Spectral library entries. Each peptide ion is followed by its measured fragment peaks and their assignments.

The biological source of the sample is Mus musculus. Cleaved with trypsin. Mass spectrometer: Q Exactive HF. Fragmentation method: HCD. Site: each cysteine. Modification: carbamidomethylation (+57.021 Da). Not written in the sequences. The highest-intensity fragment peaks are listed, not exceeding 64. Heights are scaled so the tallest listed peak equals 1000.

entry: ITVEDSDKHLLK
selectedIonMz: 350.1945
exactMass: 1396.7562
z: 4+
peakList:
- [120.081, 154]
- [128.107, 125]
- [129.102, 754, "y1-H2O"]
- [130.086, 432, "y1-NH3"]
- [136.075, 186]
- [141.102, 64]
- [142.122, 86]
- [147.112, 543, "y1"]
- [155.118, 121]
- [156.102, 45]
- [158.092, 79]
- [173.128, 1000]
- [175.118, 305]
- [181.060, 83]
- [183.112, 128]
- [187.143, 102, "y3++"]
- [197.128, 100, "b2-H2O"]
- [199.071, 86]
- [199.107, 49]
- [201.123, 431]
- [215.138, 76, "b2"]
- [223.155, 64]
- [226.119, 61]
- [227.066, 78]
- [229.115, 54]
- [231.124, 247]
- [244.165, 86]
- [245.076, 40]
- [251.149, 135]
- [258.145, 38]
- [260.196, 205, "y2"]
- [263.138, 54]
- [268.137, 39]
- [272.134, 71]
- [272.171, 100]
- [288.202, 47]
- [289.161, 107]
- [346.223, 59]
- [364.234, 37, "int(HLL)"]
- [373.279, 65, "y3"]
- [379.243, 40, "int(KHL)"]
- [385.255, 41]
- [388.227, 66]
- [420.751, 57, "y7++"]
- [450.206, 58]
- [470.271, 216]
- [478.261, 54, "y8++"]
- [492.324, 49, "y4-H2O"]
- [510.338, 88, "y4"]
- [533.779, 90, "y9-H2O++"]
- [535.272, 41]
- [542.780, 65, "y9++"]
- [565.235, 80]
- [581.301, 51]
- [638.431, 59, "y5"]
- [676.269, 143]
- [694.274, 129]
- [696.322, 53]
- [807.358, 98]
- [809.411, 35]
- [825.379, 51]
- [840.489, 48, "y7"]
- [920.450, 43]
- [938.464, 38]
Probability correct: 99%

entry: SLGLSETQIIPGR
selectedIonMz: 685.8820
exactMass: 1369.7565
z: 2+
peakList:
- [120.081, 194]
- [129.102, 271]
- [130.086, 89]
- [136.075, 124]
- [143.117, 129, "int(LG-CO)"]
- [147.112, 108]
- [155.082, 30, "int(PG)"]
- [159.091, 27]
- [167.055, 87]
- [171.112, 47, "int(LG)"]
- [171.149, 205]
- [173.128, 616, "a2"]
- [175.118, 269, "y1"]
- [199.144, 89]
- [200.101, 35]
- [201.122, 400, "b2"]
- [216.133, 39]
- [217.081, 40, "int(SE)"]
- [223.168, 27]
- [225.042, 93]
- [226.042, 33]
- [230.113, 39, "int(TQ)"]
- [232.139, 85, "y2"]
- [239.094, 129]
- [240.132, 46, "b3-H2O"]
- [242.150, 33, "int(QI)"]
- [258.144, 564, "b3"]
- [273.082, 123]
- [299.062, 49]
- [300.058, 44]
- [304.965, 30]
- [311.178, 43]
- [312.163, 143, "y3-NH3"]
- [314.169, 123]
- [329.192, 1000, "y3"]
- [343.234, 41, "a4"]
- [345.175, 33]
- [353.215, 38, "b4-H2O"]
- [355.068, 139]
- [359.027, 328]
- [361.023, 129]
- [371.226, 38, "b4"]
- [376.151, 32]
- [427.200, 29]
- [429.087, 47]
- [430.087, 130]
- [431.085, 28]
- [442.274, 254, "y4"]
- [447.188, 41]
- [456.286, 37]
- [555.355, 120, "y5"]
- [559.269, 35]
- [571.243, 29]
- [679.307, 29]
- [683.414, 129, "y6"]
- [784.468, 291, "y7"]
- [808.348, 40]
- [857.526, 30]
- [913.507, 151, "y8"]
- [1000.538, 545, "y9"]
- [1008.466, 44]
- [1110.503, 30]
- [1164.853, 28]
- [1170.647, 240, "y11"]
Probability correct: 99%

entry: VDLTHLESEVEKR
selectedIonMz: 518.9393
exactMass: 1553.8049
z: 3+
peakList:
- [120.081, 836]
- [129.065, 82]
- [129.102, 555]
- [130.064, 161]
- [130.086, 228]
- [136.075, 355]
- [143.117, 92]
- [147.112, 316]
- [149.044, 79]
- [158.092, 118, "y1-NH3"]
- [159.075, 95]
- [159.091, 89]
- [167.055, 287]
- [169.096, 140]
- [173.127, 92]
- [175.086, 129]
- [175.118, 920, "y1"]
- [187.107, 165, "a2"]
- [197.126, 85]
- [201.122, 336]
- [203.101, 146]
- [215.100, 111, "b2"]
- [215.137, 96]
- [223.154, 114]
- [229.117, 146]
- [234.123, 241]
- [239.090, 77]
- [239.111, 144]
- [240.097, 488]
- [251.149, 162]
- [258.142, 83]
- [260.194, 84]
- [262.116, 75]
- [274.186, 182]
- [288.200, 82]
- [299.061, 1000]
- [300.059, 94]
- [303.213, 322, "y2"]
- [344.975, 223]
- [352.196, 176, "int(LTH)"]
- [359.027, 131]
- [361.185, 123]
- [371.135, 91]
- [404.223, 223]
- [415.034, 134]
- [432.257, 115, "y3"]
- [454.641, 94]
- [460.251, 121]
- [467.224, 133, "int(DLTH)"]
- [509.686, 89]
- [510.182, 178]
- [531.327, 129, "y4"]
- [563.794, 200, "y9++"]
- [614.318, 126, "y10++"]
- [646.329, 212]
- [728.374, 114, "y12++"]
- [728.864, 105]
- [747.396, 239, "y6"]
- [748.386, 91]
- [775.372, 203]
- [807.409, 76]
- [876.441, 392, "y7"]
- [908.274, 83]
- [989.521, 460, "y8"]
Probability correct: 99%